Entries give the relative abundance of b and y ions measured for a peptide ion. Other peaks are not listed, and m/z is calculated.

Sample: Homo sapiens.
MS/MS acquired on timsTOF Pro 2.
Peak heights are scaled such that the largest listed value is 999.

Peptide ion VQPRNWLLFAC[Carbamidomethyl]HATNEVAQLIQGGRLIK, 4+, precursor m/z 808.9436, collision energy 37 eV
442.7874 495 y8++
447.7509 769 b7++
499.3295 460 y9++
504.2929 509 b8++
529.3820 343 y4
563.3588 514 y10++
577.8271 808 b9++
643.4250 975 y6
761.8904 999 b12++
769.9543 411 y14++
771.4835 891 y7
781.4104 323 b6
820.4781 362 y15++
855.9967 392 y16++
884.5676 465 y8
894.4944 407 b7
904.9543 289 b15++
924.5261 382 y17++
969.4756 798 b16++
997.6517 171 y9
1004.5414 338 y18++
1007.5785 299 b8
1019.0098 353 b17++
1040.0601 495 y19++
1054.5283 524 b18++
1113.5942 691 y20++
1118.5576 333 b19++
1125.7102 269 y10
1154.6470 255 b9
1175.0997 455 b20++
1196.7473 230 y11
1226.6783 54 y22++
1231.6417 475 b21++

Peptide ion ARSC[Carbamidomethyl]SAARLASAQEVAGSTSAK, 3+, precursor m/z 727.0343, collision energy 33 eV
305.1819 843 y3
621.3203 484 y7
720.3887 601 y8
730.3572 187 b14++
779.8914 70 b15++
843.9207 609 b17++
937.9605 866 b19++
977.4898 663 y10
981.4765 999 b20++
1016.9951 804 b21++

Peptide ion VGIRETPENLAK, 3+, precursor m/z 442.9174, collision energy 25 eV
331.2340 209 y3
336.1898 230 y6++
377.2163 265 b7++
426.2823 195 b4
445.2769 291 y4
555.3250 151 b5
574.3195 198 y5
585.8275 214 y10++
614.3383 999 y11++
656.3726 152 b6
671.3723 293 y6
772.4199 61 y7
882.4680 189 b8
996.5109 321 b9

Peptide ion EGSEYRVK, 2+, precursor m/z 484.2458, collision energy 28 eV
402.2823 733 y3
565.3456 644 y4
694.3882 459 y5
722.3104 660 b6
781.4203 218 y6
838.4418 999 y7

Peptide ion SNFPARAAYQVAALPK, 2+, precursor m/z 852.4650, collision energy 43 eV
244.1656 999 y2
357.2496 493 y3
428.2867 244 y4
499.3239 444 y5
673.3416 182 b6
978.4792 409 b9
1106.5377 204 b10
1276.6433 160 b12
1347.6804 218 b13
1460.7645 373 b14

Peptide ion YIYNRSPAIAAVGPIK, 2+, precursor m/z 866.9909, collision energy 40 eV
357.2496 999 y3
414.2711 909 y4
584.3766 574 y6
655.4138 449 y7
936.5877 383 y10
1149.6051 180 b10
1220.6422 60 b11

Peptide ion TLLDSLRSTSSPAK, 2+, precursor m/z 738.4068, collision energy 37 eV
402.2347 999 y4
590.3144 782 y6
1033.5636 612 y10
1074.5790 743 b10
1148.5906 503 y11
1161.6110 565 b11
1261.6747 480 y12
1329.7009 782 b13

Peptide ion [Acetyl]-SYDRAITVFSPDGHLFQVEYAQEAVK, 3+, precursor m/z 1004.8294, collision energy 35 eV
794.8732 999 b14++
808.4199 343 y7
809.9149 149 y14++
849.4101 418 b7
851.4152 500 b15++
959.4707 544 y17++
988.9787 768 b17++
1036.5310 298 y9
1038.5129 723 b18++
1095.5470 693 b9
1103.0342 842 b19++
1311.6580 313 y11
1394.6587 67 b12
1433.6877 977 b25++

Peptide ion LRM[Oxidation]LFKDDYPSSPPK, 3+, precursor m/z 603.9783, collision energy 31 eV
306.6712 704 y6++
341.2183 340 y3
388.2029 433 y7++
428.2504 330 y4
460.7548 782 b7++
515.2824 827 y5
518.2682 517 b8++
530.3119 999 b4
567.2773 723 y10++
599.7999 541 b9++
612.3351 846 y6
648.3263 600 b10++
677.3803 674 b5
697.3535 482 y12++
735.3583 655 b12++
775.3985 659 y7
783.8847 591 b13++
805.4753 384 b6
848.9218 325 y14++
890.4254 645 y8
920.5023 596 b7
1005.4524 423 y9
1035.5292 423 b8
1133.5474 310 y10
1198.5925 487 b9

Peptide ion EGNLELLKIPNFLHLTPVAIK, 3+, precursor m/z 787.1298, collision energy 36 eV
301.1143 506 b3
439.7766 999 y8++
527.3552 480 y5
543.2409 466 b5
628.4028 799 y6
656.3250 586 b6
675.4006 500 y12++
684.8797 806 b12++
741.4218 266 b13++
741.4869 353 y7
769.4091 353 b7
795.9902 619 y14++
852.5322 586 y15++
878.5458 539 y8
897.5040 586 b8
909.0742 706 y16++
917.0171 546 b16++
973.5955 879 y17++
1010.5881 366 b9
1030.1376 706 y18++
1050.5962 226 b19++
1107.6409 346 b10
1349.7939 466 y12
1481.8362 480 b13

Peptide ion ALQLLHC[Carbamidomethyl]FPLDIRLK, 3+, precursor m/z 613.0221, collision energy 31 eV
313.1870 460 b3
379.2502 774 y6++
416.2980 294 y3
427.7766 788 y7++
529.3820 240 y4
539.3552 485 b5
581.3260 666 y9++
644.4090 744 y5
649.8555 235 y10++
654.8421 627 b11++
676.4141 519 b6
706.3976 573 y11++
711.3841 69 b12++
757.4930 485 y6
762.9396 558 y12++
789.4347 358 b13++
826.9689 480 y13++
836.4447 588 b7
854.5458 999 y7
883.5109 299 y14++
983.5131 696 b8
1001.6143 274 y8
1161.6449 343 y9

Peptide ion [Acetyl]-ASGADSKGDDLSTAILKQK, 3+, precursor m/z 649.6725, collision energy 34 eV
201.0870 103 b2
258.1085 108 b3
258.6788 153 y4++
275.1714 241 y2
315.2209 180 y5++
329.1456 227 b4
330.1534 104 b7++
350.7394 165 y6++
401.2633 318 y7++
403.2664 654 y3
416.1776 64 b9++
444.1725 9 b5
444.7793 288 y8++
473.6911 132 b10++
501.3213 164 y9++
516.3504 522 y4
530.2331 417 b11++
531.2045 105 b6
558.8348 86 y10++
573.7491 125 b12++
616.3483 59 y11++
629.4344 615 y5
644.8590 154 y12++
659.2995 82 b7
659.7915 103 b14++
700.4716 569 y6
708.9065 185 y13++
716.3210 97 b8
716.3336 129 b15++
752.4225 231 y14++
772.8755 108 b16++
801.5193 743 y7
809.9360 568 y15++
831.3479 308 b9
836.9230 130 b17++
845.4545 300 y16++
873.9653 627 y17++
888.5513 514 y8
900.9523 221 b18++
917.4813 406 y18++
946.3748 999 b10
1001.6354 94 y9
1059.4589 151 b11
1116.6624 47 y10
1146.4910 68 b12
1231.6892 50 y11
1247.5386 55 b13
1288.7107 91 y12
1318.5757 108 b14
1431.6598 107 b15
1503.8376 12 y14
1672.8389 29 b17

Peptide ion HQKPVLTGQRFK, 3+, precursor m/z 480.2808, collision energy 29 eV
266.1248 495 b2
368.7086 646 y6++
394.2197 756 b3
431.2507 739 b8++
450.2823 512 y3
491.2725 487 b4
523.3113 923 y9++
578.3409 957 y4
590.3409 747 b5
635.3624 714 y5
651.3881 865 y11++
703.4250 353 b6
736.4100 999 y6
849.4941 378 y7
948.5625 806 y8
1045.6152 504 y9

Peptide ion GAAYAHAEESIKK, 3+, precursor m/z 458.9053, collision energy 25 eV
471.2562 417 y8++
506.7747 999 y9++
571.2623 349 b6
588.3064 184 y10++
604.3665 558 y5
623.8250 892 y11++
733.4091 349 y6
941.5051 228 y8